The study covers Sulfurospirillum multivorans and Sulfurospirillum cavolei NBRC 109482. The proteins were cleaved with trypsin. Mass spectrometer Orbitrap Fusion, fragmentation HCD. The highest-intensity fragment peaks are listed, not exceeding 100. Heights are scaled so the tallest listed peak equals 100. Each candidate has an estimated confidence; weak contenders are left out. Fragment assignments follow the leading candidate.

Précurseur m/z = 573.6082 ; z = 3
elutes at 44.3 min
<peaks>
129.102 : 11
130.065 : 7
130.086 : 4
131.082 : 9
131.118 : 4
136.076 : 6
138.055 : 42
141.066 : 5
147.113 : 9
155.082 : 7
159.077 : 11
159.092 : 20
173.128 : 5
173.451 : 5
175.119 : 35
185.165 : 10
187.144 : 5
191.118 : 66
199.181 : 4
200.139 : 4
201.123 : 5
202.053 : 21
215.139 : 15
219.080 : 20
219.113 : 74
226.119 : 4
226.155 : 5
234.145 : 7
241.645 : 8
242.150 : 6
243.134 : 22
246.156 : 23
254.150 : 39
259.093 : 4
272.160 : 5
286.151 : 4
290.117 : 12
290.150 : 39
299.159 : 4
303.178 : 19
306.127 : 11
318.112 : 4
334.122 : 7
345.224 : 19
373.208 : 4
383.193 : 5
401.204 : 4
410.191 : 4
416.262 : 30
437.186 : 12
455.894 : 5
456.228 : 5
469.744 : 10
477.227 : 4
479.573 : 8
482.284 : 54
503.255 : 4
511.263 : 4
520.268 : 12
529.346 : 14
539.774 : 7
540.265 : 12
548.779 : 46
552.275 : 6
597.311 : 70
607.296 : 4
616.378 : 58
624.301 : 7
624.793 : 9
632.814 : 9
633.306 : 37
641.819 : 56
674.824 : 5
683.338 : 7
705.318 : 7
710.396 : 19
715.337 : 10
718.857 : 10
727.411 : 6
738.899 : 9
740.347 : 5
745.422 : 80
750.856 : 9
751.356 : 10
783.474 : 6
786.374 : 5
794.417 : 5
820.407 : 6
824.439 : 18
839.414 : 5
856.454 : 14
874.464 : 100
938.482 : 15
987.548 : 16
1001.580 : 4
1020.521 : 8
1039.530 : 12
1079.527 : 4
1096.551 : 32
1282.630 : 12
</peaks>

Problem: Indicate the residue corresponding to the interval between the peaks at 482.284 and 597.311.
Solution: The observed gap, 115.027, agrees with the residue mass of aspartate (D), 115.027.

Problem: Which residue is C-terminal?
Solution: R, that is, arginine.

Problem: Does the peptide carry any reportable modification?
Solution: Yes, the peptide bears oxidation on M4.

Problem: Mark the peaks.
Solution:
- 131.08: int GT-28
- 141.07: int GT-18
- 159.08: int GT
- 159.09: immonium W
- 175.12: y_1
- 191.12: a_2
- 219.08: int AM[Oxidation]
- 219.11: b_2
- 241.65: y_4(2+)
- 246.16: y_2
- 290.12: int AAM[Oxidation]
- 290.15: b_3
- 299.16: y_5(2+)
- 306.13: int M[Oxidation]W-28
- 334.12: int M[Oxidation]W
- 345.22: y_3
- 437.19: b_4
- 469.74: y_8(2+)
- 477.23: y_12(3+)
- 482.28: y_4
- 511.26: y_9-18(2+)
- 520.27: y_9(2+)
- 539.77: y_10-18(2+)
- 540.27: y_10-17(2+)
- 548.78: y_10(2+)
- 552.28: precursor-64(3+)
- 597.31: y_5
- 632.81: y_11-18(2+)
- 633.31: y_11-17(2+)
- 641.82: y_11(2+)
- 683.34: y_12-64(2+)
- 710.40: y_6
- 715.34: y_12(2+)
- 718.86: y_13-64(2+)
- 750.86: y_13(2+)
- 751.36: y_13(2+) 13C
- 786.37: y_14(2+)
- 824.44: y_7
- 938.48: y_8
- 1039.53: y_9
- 1079.53: y_10-17
- 1096.55: y_10
- 1282.63: y_11

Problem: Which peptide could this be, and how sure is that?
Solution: FAAM[Oxidation]WGTNNIDHVAR (0.99)